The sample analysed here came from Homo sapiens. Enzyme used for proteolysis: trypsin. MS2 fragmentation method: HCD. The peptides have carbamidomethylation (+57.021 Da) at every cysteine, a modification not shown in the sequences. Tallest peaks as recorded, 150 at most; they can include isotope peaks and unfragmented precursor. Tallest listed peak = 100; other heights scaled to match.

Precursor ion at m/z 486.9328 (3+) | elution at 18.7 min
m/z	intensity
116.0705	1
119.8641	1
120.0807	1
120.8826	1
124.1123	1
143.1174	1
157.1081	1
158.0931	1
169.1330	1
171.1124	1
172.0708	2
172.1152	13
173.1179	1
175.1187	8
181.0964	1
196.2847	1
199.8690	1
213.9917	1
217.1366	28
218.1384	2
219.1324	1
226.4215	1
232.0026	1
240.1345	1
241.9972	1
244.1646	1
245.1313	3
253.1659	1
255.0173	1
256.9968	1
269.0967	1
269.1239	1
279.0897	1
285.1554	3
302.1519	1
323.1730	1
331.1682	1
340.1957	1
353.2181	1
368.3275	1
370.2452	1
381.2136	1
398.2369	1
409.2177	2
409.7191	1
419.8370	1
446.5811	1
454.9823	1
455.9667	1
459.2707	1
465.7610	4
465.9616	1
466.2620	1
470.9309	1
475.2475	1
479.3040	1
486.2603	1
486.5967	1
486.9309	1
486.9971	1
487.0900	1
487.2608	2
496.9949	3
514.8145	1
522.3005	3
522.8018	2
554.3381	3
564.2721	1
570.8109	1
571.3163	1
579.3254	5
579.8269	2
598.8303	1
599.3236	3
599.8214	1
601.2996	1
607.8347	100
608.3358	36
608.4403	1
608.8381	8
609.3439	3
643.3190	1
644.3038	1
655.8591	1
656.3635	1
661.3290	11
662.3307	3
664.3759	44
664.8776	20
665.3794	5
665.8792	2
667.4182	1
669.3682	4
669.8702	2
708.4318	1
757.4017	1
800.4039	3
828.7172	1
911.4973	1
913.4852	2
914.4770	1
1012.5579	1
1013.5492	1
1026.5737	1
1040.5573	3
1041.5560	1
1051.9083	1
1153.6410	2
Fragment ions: y1 = 175.1187 | y4 = 564.2721 | y5 = 661.3290 | y5^2 = 331.1682 | y6^2 = 409.2177 | y7^2 = 465.7610 | y8^2 = 522.3005 | y9^2 = 579.3254 | y10^2 = 607.8347 | y11^2 = 664.3759 | b2 = 245.1313 | b3 = 302.1519 | y1-18 = 157.1081 | y1-17 = 158.0931 | y5-18 = 643.3190 | y5-17 = 644.3038 | y6-17 = 800.4039 | y7-17 = 913.4852 | y8-17 = 1026.5737 | y9-17^2 = 570.8109 | y10-18^2 = 598.8303 | y10-17^2 = 599.3236 | y11-17^2 = 655.8591 | a2 = 217.1366 | prec^3 = 486.9309 | internal LG-28 = 143.1174 | internal LG = 171.1124 | internal GN = 172.0708 | internal LGN = 285.1554 | internal LGNL = 398.2369 | a2+i = 218.1384 | y6^2+i = 409.7191 | y7^2+i = 466.2620 | prec^3+i = 487.2608 | y8^2+i = 522.8018 | y9^2+i = 579.8269 | y10-17^2+i = 599.8214 | y10^2+i = 608.3358 | y10^2+2i = 608.8381 | y10^2+3i = 609.3439 | y11-17^2+i = 656.3635 | y5+i = 662.3307 | y11^2+i = 664.8776 | y11^2+2i = 665.3794 | y11^2+3i = 665.8792
Best hit: MLGNLLRPPYER [confident, 99%]
Elemental formula: C65H107N19O17S
Explained intensity: 85%
Bond coverage: 9 of 11
Observed mass: 1457.777 Da
Residues the ladder does not order: P9-E11